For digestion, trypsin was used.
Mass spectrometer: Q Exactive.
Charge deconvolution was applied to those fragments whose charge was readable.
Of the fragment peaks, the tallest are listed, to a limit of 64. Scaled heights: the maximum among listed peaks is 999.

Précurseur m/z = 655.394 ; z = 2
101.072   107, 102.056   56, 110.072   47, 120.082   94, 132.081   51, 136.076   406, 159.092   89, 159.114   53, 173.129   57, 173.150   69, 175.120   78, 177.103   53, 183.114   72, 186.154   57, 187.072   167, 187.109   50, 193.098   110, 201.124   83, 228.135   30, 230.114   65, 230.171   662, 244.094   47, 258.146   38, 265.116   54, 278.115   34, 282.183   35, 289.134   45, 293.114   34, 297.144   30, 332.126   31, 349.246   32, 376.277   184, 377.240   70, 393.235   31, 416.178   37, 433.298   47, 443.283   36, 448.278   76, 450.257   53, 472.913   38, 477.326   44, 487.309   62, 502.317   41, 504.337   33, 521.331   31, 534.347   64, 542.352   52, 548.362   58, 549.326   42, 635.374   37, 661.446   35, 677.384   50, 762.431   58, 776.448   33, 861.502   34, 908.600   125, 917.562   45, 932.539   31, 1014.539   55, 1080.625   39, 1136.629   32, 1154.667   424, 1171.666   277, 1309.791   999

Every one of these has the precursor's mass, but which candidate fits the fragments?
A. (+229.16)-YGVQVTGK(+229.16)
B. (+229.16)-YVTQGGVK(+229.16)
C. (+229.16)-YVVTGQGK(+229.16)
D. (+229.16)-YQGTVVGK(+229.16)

Answer: A
The number of matched b and y ions is 9 for A, 3 for B, 4 for C and 4 for D.

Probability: 90%
Peak annotations: 101.07 = imm. Q | 136.08 = imm. Y | 230.17 = tag ion | 376.28 = y1 | 393.24 = b1 | 433.30 = y2 | 450.26 = b2 | 521.33 = a3 | 534.35 = y3 | 549.33 = b3 | 677.38 = b4 | 776.45 = b5 | 917.56 = y7 | 1309.79 = prec